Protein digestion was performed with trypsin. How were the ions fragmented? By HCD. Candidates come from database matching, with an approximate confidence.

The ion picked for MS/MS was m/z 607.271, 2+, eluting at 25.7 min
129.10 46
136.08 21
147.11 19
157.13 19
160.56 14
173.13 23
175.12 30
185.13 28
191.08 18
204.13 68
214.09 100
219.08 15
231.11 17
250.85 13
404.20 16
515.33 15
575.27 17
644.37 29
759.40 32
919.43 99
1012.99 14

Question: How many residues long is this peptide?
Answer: Peptide length = 9 residues.

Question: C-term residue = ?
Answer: Arginine (R)

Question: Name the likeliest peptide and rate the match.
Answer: FM(+15.99)C(+57.02)DENLIR (confidence 0.99)

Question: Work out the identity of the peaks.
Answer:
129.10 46 ?
136.08 21 ?
147.11 19 ?
157.13 19 ?
160.56 14 ?
173.13 23 ?
175.12 30 y1
185.13 28 ?
191.08 18 ?
204.13 68 ?
214.09 100 ?
219.08 15 ?
231.11 17 b2-CH4SO
250.85 13 ?
404.20 16 ?
515.33 15 y4
575.27 17 ?
644.37 29 y5
759.40 32 y6
919.43 99 y7
1012.99 14 ?